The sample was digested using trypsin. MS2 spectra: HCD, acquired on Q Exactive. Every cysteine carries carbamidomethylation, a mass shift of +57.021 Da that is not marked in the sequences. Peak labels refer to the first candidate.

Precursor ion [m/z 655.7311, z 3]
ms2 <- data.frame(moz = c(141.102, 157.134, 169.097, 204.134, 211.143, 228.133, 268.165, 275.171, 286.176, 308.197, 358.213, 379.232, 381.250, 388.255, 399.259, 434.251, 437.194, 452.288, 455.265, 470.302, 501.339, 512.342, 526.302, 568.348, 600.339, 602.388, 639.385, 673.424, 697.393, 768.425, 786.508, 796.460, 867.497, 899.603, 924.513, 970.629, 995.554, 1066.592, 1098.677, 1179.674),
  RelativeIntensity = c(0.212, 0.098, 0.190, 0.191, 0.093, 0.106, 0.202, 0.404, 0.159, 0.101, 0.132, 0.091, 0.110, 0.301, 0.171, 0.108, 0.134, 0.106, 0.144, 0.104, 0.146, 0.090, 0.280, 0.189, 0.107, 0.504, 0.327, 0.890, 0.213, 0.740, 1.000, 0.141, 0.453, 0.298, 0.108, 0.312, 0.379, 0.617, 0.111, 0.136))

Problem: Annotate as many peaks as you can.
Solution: 204.13: y2, 275.17: y3, 388.26: y4, 501.34: y5, 602.39: y6, 673.42: y7, 786.51: y8, 970.63: y10, 1098.68: y11, 169.10: b2, 379.23: b4, 526.30: b5, 639.39: b6, 768.43: b7, 867.50: b8, 995.55: b9, 1066.59: b10, 1179.67: b11, 141.10: a2, 211.14: internal PL, 228.13: internal VQ, 268.17: internal LAT-H2O, 286.18: internal LAT, 308.20: internal PPL, 358.21: internal PLF, 399.26: internal ILAT, 455.27: internal PPLF, 568.35: internal PPLFI, 600.34: internal PLFIE, 697.39: internal PPLFIE

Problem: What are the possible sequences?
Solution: APPLFIEVQAILATLLAGK
Certainty: 0.98
Other possibilities: n/a

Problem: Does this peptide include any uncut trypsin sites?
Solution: No site was missed.

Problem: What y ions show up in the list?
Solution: y2, y3, y4, y5, y6, y7, y8, y10 and y11.

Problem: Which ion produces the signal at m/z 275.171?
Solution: Identity of m/z 275.171: y3 - the last 3 residues (AGK), charge 1+.